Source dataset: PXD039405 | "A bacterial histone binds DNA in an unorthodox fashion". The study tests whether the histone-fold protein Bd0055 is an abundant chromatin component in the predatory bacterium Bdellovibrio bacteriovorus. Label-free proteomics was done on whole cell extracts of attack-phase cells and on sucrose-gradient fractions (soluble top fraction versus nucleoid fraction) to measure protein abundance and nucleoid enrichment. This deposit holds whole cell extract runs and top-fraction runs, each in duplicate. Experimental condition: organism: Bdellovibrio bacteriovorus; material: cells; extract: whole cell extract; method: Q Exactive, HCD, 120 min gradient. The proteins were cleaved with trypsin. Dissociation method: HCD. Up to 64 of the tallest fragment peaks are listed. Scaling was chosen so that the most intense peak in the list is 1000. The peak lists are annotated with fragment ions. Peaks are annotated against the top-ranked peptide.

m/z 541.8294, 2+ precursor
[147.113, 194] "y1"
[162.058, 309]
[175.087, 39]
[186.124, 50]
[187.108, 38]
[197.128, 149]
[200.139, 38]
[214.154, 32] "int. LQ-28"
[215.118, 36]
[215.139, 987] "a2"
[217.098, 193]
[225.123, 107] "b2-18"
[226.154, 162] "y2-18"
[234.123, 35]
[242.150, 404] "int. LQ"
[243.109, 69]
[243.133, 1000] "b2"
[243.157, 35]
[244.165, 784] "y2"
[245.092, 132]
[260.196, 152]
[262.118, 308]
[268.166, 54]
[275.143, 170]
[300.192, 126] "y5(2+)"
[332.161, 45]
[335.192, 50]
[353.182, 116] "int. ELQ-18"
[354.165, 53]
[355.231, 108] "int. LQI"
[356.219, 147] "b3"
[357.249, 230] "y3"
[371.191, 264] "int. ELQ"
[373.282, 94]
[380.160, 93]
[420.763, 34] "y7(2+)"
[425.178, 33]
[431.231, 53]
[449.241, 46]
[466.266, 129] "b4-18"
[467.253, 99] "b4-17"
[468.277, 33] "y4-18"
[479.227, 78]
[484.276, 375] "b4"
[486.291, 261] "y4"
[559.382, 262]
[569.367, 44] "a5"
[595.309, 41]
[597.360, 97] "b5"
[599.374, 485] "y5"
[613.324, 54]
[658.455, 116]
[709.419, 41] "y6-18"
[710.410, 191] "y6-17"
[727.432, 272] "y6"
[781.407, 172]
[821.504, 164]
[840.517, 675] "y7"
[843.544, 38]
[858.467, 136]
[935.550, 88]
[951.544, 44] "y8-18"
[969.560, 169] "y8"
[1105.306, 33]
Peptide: LELQIELPK (probable, 90%)
Theoretical neutral mass: 1081.6383 Da; Matched intensity: 69%; From protein: Putative signal peptide protein containing LysM motif (Bd2473, Q6MKC8); Measured neutral mass: 1081.644 Da; Residues whose order the peaks leave open: none
Looks chimeric with: FNYVSVILK/2 at m/z 541.82, with y2 260.196, b2 262.118, y3 373.282, b3 425.178, y5 559.382, y8 935.550